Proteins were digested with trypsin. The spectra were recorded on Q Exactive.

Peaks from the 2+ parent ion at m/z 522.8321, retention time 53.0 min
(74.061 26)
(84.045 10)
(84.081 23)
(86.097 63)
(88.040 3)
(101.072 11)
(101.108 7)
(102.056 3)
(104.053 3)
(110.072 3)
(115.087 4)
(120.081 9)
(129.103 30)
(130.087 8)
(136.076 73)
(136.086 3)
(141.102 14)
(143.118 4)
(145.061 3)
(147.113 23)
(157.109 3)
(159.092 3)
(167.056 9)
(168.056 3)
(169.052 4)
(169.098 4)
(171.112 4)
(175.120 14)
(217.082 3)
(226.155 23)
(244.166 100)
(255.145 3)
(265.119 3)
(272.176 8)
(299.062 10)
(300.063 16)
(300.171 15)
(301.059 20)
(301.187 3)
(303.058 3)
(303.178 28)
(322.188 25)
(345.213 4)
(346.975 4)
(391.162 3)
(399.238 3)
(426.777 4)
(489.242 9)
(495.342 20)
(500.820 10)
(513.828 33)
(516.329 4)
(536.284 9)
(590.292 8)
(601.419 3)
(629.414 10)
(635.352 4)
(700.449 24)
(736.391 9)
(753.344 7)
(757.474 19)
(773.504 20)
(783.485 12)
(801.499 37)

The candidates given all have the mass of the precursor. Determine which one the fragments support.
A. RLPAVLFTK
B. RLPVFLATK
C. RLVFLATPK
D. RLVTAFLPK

C. The b and y ions that match come to 1 for A, 1 for B, 7 for C and 3 for D.

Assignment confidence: very high, 99%
Ion assignments:
y1	147.113
y2	244.166
y3	345.213
b4	516.329
b5	629.414
b6	700.449
b7	801.499
y1-H2O	129.103
y1-NH3	130.087
y2-H2O	226.155
b7-H2O	783.485
a5	601.419
a7	773.504
p-H2O 2+	513.828
immonium T	74.061
immonium K-NH3	84.081
immonium L/I	86.097
immonium K	101.108
immonium F	120.081